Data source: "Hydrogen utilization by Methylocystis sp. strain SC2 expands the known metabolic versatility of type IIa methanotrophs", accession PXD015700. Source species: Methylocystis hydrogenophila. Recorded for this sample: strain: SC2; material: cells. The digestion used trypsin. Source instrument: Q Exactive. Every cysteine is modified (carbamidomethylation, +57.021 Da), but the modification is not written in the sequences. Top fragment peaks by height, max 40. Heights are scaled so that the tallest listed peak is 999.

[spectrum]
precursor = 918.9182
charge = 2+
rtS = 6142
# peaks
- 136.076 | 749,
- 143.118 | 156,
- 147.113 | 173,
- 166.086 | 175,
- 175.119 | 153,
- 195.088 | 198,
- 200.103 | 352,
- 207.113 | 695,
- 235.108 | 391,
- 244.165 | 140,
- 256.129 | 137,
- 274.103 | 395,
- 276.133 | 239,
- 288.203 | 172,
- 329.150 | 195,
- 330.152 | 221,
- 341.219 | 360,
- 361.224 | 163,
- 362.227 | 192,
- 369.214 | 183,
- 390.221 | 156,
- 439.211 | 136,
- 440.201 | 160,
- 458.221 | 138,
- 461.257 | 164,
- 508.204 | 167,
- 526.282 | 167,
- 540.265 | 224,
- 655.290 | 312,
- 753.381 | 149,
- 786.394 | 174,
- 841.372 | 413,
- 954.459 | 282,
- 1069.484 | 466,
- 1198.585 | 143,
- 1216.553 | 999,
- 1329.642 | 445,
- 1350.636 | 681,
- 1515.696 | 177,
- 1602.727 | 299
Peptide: AYSGEIFDLWDTYEK (confident)
Chemical formula: C86H117N17O28; Bond coverage: 10 of 14; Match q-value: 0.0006; Neutral mass: 1835.822 Da; Termini: one end was not made by the enzyme
Peak annotations:
mz,ion
147.113,y1 +K
540.265,y4 +TYE
655.290,y5 +D
841.372,y6 +W
954.459,y7 +L
1069.484,y8 +D
1216.553,y9 +F
1329.642,y10 +I
1515.696,y12 +GE
1602.727,y13 +S
235.108,b2 +AY
508.204,b5 +SGE
207.113,a2
274.103,internal-SGE
136.076,Imm-Y